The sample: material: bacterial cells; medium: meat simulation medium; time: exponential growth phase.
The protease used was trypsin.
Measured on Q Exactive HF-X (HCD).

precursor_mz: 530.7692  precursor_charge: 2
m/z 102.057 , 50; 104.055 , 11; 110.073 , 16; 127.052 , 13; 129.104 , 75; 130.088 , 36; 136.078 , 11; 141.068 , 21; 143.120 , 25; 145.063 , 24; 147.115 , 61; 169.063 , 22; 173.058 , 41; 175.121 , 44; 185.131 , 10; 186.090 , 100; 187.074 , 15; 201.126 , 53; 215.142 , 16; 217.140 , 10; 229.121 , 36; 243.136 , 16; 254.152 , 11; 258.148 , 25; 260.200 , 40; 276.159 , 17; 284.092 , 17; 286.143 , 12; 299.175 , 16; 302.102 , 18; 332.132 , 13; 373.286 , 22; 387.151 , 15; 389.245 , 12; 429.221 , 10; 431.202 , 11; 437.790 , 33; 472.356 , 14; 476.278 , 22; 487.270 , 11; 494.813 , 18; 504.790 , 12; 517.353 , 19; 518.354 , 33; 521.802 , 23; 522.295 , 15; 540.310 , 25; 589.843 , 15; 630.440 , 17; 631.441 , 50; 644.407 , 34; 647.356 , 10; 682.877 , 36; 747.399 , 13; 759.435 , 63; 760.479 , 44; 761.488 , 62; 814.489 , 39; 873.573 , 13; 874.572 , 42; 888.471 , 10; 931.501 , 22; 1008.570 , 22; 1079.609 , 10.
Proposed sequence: DGEN[Deamidated]GDVILK
Match confidence: firm, 99%
Other candidates: none close
Precursor error: +14.5 ppm; Matched intensity: 30%; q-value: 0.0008; Protein: S-ribosylhomocysteine lyase (luxS, A0AAW9K7S4); Protein's organism: Carnobacterium maltaromaticum; Precursor neutral mass: 1059.524 Da; Stretches of unproven order: D1-G2, G5-D6
Annotation:
- 102.057: imm(E)
- 129.104: y1-H2O
- 130.088: y1-NH3
- 145.063: a2
- 147.115: y1
- 173.058: b2
- 260.200: y2
- 284.092: b3-H2O
- 302.102: b3
- 373.286: y3
- 472.356: y4
- 644.407: y6
- 759.435: y7
- 888.471: y8